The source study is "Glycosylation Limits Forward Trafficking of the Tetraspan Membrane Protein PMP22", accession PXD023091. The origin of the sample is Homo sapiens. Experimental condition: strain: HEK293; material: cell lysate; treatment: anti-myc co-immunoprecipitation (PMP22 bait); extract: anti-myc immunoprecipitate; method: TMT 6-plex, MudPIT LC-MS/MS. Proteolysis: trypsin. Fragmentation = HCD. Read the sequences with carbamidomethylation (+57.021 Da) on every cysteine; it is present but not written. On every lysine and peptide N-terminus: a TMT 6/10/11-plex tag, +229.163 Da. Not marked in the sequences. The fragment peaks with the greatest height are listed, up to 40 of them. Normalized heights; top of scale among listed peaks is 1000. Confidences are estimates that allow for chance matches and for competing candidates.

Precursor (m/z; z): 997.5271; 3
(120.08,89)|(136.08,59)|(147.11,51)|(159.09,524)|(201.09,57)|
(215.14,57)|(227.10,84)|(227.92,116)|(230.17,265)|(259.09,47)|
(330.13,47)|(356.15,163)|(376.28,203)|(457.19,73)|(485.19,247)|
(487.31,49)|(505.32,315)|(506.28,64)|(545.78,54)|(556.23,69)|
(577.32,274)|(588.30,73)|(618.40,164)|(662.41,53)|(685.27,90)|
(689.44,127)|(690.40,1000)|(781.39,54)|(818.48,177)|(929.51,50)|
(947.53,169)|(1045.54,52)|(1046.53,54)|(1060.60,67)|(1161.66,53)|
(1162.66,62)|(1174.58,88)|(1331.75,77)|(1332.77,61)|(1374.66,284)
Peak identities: immonium F = 120.08 | immonium W = 159.09 | int EA = 201.09 | int LT = 215.14 | int PE = 227.10 | intact tag = 230.17 | int EE = 259.09 | int EEA = 330.13 | int PEE = 356.15 | y1 = 376.28 | int PEEE = 485.19 | y2-H2O = 487.31 | y2 = 505.32 | b2 = 506.28 | int PEEEA = 556.23 | b3 = 577.32 | y3 = 618.40 | a4 = 662.41 | int PEEEAE = 685.27 | y4 = 689.44 | b4 = 690.40 | y5 = 818.48 | y6-H2O = 929.51 | y6 = 947.53 | b7 = 1045.54 | b7 isotope = 1046.53 | y7 = 1060.60 | y8 = 1161.66 | y8 isotope = 1162.66 | b8 = 1174.58 | y10 = 1331.75 | b10 = 1374.66
Top candidate: EFAIPEEEAEWVGLTLEEAIEK
Chance of being right: 0.99
PTMs: only the fixed ones; Elemental formula: C131[13C]8H214N26[15N]2O44; Theoretical neutral mass: 2989.5578 Da; Explained intensity: 90%; Cleavages seen: 15 of 21; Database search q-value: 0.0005; Taxon: Homo sapiens; Stretches of unproven order: E1-F2, P5-E7, A9-E10, W11-V12, G13-L14